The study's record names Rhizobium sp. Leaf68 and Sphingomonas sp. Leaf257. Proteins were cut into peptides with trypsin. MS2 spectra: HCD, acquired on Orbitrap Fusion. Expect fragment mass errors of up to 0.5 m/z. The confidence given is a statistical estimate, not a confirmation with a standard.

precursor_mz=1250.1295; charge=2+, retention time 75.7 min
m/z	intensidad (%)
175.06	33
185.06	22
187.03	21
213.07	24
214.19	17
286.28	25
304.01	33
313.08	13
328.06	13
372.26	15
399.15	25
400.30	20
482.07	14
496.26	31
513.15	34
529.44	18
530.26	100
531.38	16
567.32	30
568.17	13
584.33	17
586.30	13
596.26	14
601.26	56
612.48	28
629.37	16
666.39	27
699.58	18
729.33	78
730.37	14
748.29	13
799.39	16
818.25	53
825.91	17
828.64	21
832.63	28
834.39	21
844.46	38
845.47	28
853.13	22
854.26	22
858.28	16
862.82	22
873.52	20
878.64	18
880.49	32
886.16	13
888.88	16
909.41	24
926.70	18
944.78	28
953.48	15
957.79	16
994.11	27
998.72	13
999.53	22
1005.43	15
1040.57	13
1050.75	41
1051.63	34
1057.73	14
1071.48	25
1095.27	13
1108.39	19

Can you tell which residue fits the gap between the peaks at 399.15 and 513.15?
The gap equals 114.00 and corresponds to asparagine (N), which has a residue mass of 114.04.

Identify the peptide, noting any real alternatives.
VLADNVAGNAAVDFANIDKAPEER
Posterior probability: 0.99

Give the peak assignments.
[(175.06, "y1"), (185.06, "a2"), (213.07, "b2"), (304.01, "y2"), (399.15, "b4"), (496.26, "b5-17"), (513.15, "b5"), (530.26, "y4"), (531.38, "y4 iso1"), (584.33, "a6"), (601.26, "y5"), (666.39, "b7-17"), (729.33, "y6"), (730.37, "y6 iso1"), (844.46, "y7"), (854.26, "b9"), (880.49, "y16^2+"), (994.11, "y19^2+"), (1071.48, "y9")]